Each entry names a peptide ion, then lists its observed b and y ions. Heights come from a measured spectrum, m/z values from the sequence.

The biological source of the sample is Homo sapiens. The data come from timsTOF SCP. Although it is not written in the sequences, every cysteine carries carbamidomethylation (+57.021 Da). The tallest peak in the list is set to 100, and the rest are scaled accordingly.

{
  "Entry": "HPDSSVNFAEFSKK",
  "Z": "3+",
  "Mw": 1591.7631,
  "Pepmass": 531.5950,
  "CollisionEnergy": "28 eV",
  "mz": [235.119,312.143,355.198,362.240,369.164,437.178,485.753,509.308,524.210,535.287,616.273,623.278,638.351,709.388,728.359,737.321,856.456,970.499],
  "intensity": [46.53,16.98,77.34,42.77,100.00,45.29,66.65,64.79,83.64,54.10,53.47,93.70,71.04,48.44,68.55,72.31,47.17,47.80],
  "ann": ["b2","b6^2+","y6^2+","y3","b7^2+","b4","y8^2+","y4","b5","y9^2+","b11^2+","b6","y5","y6","y13^2+","b7","y7","y8"]
}

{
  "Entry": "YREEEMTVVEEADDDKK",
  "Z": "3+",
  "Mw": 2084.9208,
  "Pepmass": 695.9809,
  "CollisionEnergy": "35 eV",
  "mz": [320.172,354.153,390.235,410.688,419.674,470.197,505.262,524.743,569.266,574.278,578.257,620.289,624.801,690.322,691.326,707.299,820.368,838.340,939.388,949.411,1038.456,1048.479],
  "intensity": [73.83,89.26,60.40,85.89,71.14,100.00,68.46,77.83,62.40,35.57,40.26,33.54,64.45,36.23,87.94,57.71,63.09,35.57,43.63,39.60,46.97,36.91],
  "ann": ["b2","b5^2+","y3","y7^2+","b6^2+","b7^2+","y4","y9^2+","b9^2+","y10^2+","b4","y5","y11^2+","y12^2+","y6","b5","y7","b6","b7","y8","b8","y9"]
}

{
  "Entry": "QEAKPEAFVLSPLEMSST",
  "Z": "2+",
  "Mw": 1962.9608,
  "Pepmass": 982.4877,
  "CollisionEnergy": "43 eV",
  "mz": [329.146,425.170,457.241,554.213,683.336,754.373,764.349,851.382,901.441,964.466,1000.510,1063.534,1113.594,1410.763],
  "intensity": [100.00,75.83,54.98,46.66,68.31,81.69,86.67,67.48,60.84,60.84,34.16,62.50,49.17,41.67],
  "ann": ["b3","y4","b4","y5","b6","b7","y7","y8","b8","y9","b9","y10","b10","b13"]
}

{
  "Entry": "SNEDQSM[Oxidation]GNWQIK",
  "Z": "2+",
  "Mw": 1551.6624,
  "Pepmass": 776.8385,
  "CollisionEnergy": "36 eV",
  "mz": [260.197,331.125,388.255,446.152,574.210,574.335,661.242,688.378,745.399,808.278,892.435,979.342,979.467,1107.525,1222.552,1351.595],
  "intensity": [90.92,100.00,72.71,65.04,34.28,78.32,49.66,36.35,73.44,60.84,13.99,13.28,86.72,62.26,25.17,34.28],
  "ann": ["y2","b3","y3","b4","b5","y4","b6","y5","y6","b7","y7","b9","y8","y9","y10","y11"]
}

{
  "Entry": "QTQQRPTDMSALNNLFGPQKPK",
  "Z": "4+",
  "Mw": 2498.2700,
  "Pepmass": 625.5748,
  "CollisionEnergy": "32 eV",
  "mz": [244.166,358.172,370.196,486.231,500.319,514.798,587.269,597.372,622.788,628.362,642.332,654.393,707.396,736.352,772.916,801.462,840.432,914.546,929.480,1086.500],
  "intensity": [49.76,26.07,42.65,54.98,19.43,73.44,4.74,26.54,60.64,46.92,13.27,100.00,49.76,60.21,46.92,34.13,22.28,22.28,34.13,41.24],
  "ann": ["y2","b3","b6^2+","b4","y4","y9^2+","b10^2+","y5","b11^2+","y11^2+","b5","y6","y13^2+","b13^2+","y14^2+","y7","b7","y8","y17^2+","b9"]
}

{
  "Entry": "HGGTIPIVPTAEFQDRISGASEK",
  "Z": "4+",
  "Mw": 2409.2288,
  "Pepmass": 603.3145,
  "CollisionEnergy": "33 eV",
  "mz": [276.155,353.157,363.187,388.227,434.225,466.241,491.246,563.294,578.278,619.312,676.378,691.362,719.352,724.880,769.876,775.446,782.394,818.402,847.463,860.444,867.936,962.490],
  "intensity": [72.12,76.17,61.91,53.08,46.26,68.70,62.60,23.13,66.65,87.06,50.34,49.66,65.97,83.01,83.69,62.60,51.71,100.00,58.50,45.58,55.08,55.08],
  "ann": ["y2","b4","y3","b8^2+","y4","b5","y5","b6","y6","y11^2+","b7","y7","y13^2+","b14^2+","y14^2+","b8","b15^2+","y15^2+","y8","b16^2+","y16^2+","y9"]
}

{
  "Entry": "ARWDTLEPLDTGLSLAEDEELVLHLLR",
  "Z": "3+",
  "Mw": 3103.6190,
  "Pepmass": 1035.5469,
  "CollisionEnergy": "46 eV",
  "mz": [401.287,529.252,538.346,561.338,618.851,651.430,678.333,718.891,743.383,750.498,778.391,834.933,872.426,904.002,954.525,992.625,1057.008,1121.668,1365.737],
  "intensity": [61.87,88.48,72.66,29.49,77.00,40.28,77.00,66.89,62.60,66.21,69.78,76.27,55.42,100.00,76.27,51.81,48.19,56.84,69.04],
  "ann": ["y3","b4","y4","y9^2+","y10^2+","y5","b12^2+","y12^2+","b6","y6","b14^2+","b15^2+","b7","y16^2+","y17^2+","y8","b19^2+","y9","y11"]
}

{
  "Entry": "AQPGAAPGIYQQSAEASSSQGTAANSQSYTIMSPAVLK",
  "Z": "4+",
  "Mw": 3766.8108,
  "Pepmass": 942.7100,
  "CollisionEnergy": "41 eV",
  "mz": [260.197,297.156,425.214,430.302,496.251,527.355,614.387,650.326,745.428,763.410,805.416,858.512,919.969,926.473,959.559,1054.532,1071.031,1122.623,1182.590,1209.655,1538.788],
  "intensity": [100.00,68.90,95.26,6.08,66.89,48.66,58.79,49.32,75.68,7.43,85.79,56.74,57.42,25.00,50.00,50.68,70.95,56.10,15.54,17.57,6.08],
  "ann": ["y2","b3","b5","y4","b6","y5","y6","b8","y7","b9","y15^2+","y8","y18^2+","b10","y9","b11","y21^2+","y10","b12","y11","y14"]
}

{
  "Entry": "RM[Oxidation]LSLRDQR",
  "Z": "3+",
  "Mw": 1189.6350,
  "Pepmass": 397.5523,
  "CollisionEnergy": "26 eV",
  "mz": [303.178,304.144,387.714,417.228,418.204,444.257,444.740,504.260,508.769,517.774,617.344],
  "intensity": [72.56,60.79,54.39,48.05,40.70,61.28,69.63,61.28,100.00,37.74,94.14],
  "ann": ["y2","b2","y6^2+","b3","y3","y7^2+","b7^2+","b4","b8^2+","y8^2+","b5"]
}